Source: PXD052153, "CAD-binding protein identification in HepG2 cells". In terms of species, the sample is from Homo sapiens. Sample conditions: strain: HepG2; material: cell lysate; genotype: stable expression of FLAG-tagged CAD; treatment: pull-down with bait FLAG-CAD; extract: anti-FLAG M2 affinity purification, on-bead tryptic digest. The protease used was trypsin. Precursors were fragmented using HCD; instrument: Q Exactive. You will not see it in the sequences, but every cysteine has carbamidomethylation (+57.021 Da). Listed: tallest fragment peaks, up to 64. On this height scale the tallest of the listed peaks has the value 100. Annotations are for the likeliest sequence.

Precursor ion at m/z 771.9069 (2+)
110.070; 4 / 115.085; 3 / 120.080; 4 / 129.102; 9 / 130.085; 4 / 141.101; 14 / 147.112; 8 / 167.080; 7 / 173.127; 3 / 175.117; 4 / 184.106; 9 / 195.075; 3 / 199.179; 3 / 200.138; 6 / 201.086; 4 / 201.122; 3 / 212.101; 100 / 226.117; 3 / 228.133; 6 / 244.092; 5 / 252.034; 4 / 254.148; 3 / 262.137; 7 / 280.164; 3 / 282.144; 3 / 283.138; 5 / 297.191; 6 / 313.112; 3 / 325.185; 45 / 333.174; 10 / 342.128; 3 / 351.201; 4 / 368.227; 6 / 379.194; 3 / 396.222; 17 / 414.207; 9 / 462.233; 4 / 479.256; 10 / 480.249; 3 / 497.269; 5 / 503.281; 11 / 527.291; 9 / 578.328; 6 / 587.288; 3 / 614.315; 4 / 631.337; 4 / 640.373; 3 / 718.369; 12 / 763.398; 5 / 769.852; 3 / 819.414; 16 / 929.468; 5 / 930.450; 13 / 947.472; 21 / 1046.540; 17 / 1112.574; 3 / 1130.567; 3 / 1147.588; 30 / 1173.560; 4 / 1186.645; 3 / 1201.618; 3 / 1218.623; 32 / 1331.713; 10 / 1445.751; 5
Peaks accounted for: 129.10 (y1-H2O) | 130.09 (y1-NH3) | 147.11 (y1) | 173.13 (int(TV-CO)) | 184.11 (a2) | 195.08 (b2-NH3) | 200.14 (int(NI-CO)) | 201.12 (int(TV)) | 212.10 (b2) | 228.13 (int(NI)) | 262.14 (y2) | 297.19 (a3) | 325.19 (b3) | 333.17 (y3) | 368.23 (a4) | 379.19 (b4-NH3) | 396.22 (b4) | 479.26 (b5-H2O) | 497.27 (b5) | 503.28 (y5) | 578.33 (b6-H2O) | 614.32 (y6-NH3) | 631.34 (y6) | 718.37 (y7) | 763.40 (parent-NH3^2) | 819.41 (y8) | 929.47 (y9-H2O) | 930.45 (y9-NH3) | 947.47 (y9) | 1046.54 (y10) | 1130.57 (y11-NH3) | 1147.59 (y11) | 1218.62 (y12) | 1331.71 (y13) | 1445.75 (y14)
Match: PNIATVQTSQGLADK [0.99]
PTMs: none
Formula: C65H111N19O24
Monoisotopic mass: 1541.8049 Da
Error: -3.7 ppm
Intensity explained: 78%
Observed mass: 1541.799 Da
Order not shown by the fragments: G11-L12